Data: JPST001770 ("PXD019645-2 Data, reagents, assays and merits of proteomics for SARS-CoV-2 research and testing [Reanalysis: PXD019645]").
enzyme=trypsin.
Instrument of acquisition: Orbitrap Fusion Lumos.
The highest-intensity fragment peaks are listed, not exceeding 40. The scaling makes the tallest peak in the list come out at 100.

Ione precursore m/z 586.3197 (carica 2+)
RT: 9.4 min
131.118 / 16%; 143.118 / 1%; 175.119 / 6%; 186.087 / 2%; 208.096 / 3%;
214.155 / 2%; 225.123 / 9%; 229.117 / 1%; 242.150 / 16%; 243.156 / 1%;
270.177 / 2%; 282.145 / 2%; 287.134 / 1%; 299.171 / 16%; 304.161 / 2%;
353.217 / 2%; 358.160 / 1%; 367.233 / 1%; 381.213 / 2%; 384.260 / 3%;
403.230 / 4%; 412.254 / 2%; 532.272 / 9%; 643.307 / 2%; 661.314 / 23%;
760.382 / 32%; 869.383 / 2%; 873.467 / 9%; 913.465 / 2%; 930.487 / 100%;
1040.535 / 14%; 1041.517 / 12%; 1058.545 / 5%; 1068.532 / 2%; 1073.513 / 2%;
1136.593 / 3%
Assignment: LQGLVEEVER
Reliability: confident, 99%
Modifications: none
Molecular formula: C50H86N14O18
Monoisotopic mass: 1170.6245 Da
Mass error: +0.3 ppm
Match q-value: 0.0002
Peak labels: {"175.119": "y1", "186.087": "int QG", "214.155": "a2", "225.123": "b2-NH3", "229.117": "int VE", "242.150": "b2", "282.145": "b3-NH3", "287.134": "y2-NH3", "299.171": "b3", "304.161": "y2", "358.160": "int VEE", "384.260": "a4", "403.230": "y3", "412.254": "b4", "532.272": "y4", "643.307": "y5-H2O", "661.314": "y5", "760.382": "y6", "873.467": "y7", "913.465": "y8-NH3", "930.487": "y8", "1040.535": "y9-H2O", "1041.517": "y9-NH3", "1058.545": "y9"}